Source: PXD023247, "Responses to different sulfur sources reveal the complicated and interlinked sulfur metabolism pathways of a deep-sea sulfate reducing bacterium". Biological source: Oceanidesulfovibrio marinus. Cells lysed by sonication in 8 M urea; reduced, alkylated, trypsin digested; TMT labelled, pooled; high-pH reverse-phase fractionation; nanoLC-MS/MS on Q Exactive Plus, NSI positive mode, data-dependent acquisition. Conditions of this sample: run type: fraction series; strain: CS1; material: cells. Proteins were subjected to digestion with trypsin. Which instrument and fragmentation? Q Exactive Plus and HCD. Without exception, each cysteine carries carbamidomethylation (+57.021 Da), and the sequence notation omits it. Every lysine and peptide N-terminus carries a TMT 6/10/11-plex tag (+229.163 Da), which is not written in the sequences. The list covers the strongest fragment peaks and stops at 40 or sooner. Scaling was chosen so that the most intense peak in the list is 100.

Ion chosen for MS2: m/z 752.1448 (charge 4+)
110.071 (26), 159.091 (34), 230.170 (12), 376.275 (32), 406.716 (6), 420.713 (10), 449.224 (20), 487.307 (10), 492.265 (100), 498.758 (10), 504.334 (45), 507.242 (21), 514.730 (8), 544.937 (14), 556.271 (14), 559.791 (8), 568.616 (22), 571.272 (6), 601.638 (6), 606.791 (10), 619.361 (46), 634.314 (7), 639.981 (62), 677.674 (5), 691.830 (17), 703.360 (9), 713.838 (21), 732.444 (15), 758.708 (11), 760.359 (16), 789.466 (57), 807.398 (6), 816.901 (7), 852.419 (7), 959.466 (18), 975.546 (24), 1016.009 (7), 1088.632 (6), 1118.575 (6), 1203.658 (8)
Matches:
  FDPGGHGVN(+0.98)GVDHLAVDLWGLDQK [99%]
Molecular formula: C130[13C]8H207N33[15N]2O40
Error: +1.7 ppm
Explained intensity: 91%
Cleavages seen: 19 of 23
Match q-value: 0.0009
Observed mass: 3004.550 Da
Residues whose order the peaks leave open: F1-D2, P3-G5, G10-V11
What each peak is:
* 110.071 = H immonium
* 159.091 = W immonium
* 230.170 = cleaved tag
* 376.275 = y1
* 420.713 = b6²⁺
* 449.224 = b7²⁺
* 487.307 = y2-NH3
* 492.265 = b2
* 498.758 = b8²⁺
* 504.334 = y2
* 507.242 = b13³⁺
* 544.937 = b14³⁺
* 556.271 = b9²⁺
* 568.616 = b15³⁺
* 601.638 = b16³⁺
* 619.361 = y3
* 634.314 = b11²⁺
* 639.981 = b17³⁺
* 677.674 = b18³⁺
* 691.830 = b12²⁺
* 703.360 = b5
* 732.444 = y4
* 758.708 = b20³⁺
* 760.359 = b13²⁺
* 789.466 = y5
* 816.901 = b14²⁺
* 852.419 = b15²⁺
* 959.466 = b17²⁺
* 975.546 = y6
* 1016.009 = b18²⁺
* 1088.632 = y7
* 1203.658 = y8